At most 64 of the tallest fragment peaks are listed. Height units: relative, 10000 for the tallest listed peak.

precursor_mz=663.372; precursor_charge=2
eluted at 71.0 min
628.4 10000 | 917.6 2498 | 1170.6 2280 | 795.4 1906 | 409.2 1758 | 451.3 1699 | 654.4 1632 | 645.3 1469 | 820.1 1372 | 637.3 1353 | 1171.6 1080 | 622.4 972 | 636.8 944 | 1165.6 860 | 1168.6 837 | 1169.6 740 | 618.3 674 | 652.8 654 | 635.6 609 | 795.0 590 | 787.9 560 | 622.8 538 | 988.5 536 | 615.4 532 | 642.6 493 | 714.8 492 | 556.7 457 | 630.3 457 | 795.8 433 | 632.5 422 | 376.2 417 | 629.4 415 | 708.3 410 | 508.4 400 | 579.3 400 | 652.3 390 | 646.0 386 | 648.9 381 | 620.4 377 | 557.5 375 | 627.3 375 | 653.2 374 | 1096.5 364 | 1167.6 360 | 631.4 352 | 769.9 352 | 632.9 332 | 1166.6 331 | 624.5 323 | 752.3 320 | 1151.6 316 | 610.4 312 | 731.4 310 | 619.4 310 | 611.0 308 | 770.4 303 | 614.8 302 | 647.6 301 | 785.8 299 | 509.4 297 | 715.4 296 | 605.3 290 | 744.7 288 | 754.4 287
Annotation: b1 376.2; y3 409.2; b3 618.3; b3+i 619.4; precursor-H2O^2 654.4; y6 708.3; b4 731.4; b6 917.6; b7 988.5; b8 1151.6
Proposed peptide: [+304.2071]-ALELADAYR [leaning]

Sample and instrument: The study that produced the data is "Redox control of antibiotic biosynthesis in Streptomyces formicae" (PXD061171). Sample source (organism): Streptomyces formicae. Sample conditions: material: whole-cell biomass; medium: SFM agar; time: 5 days growth. The proteins were cleaved with trypsin. These are CID spectra acquired on Orbitrap Eclipse. Fragment masses are of low resolution, good to about 0.5 m/z.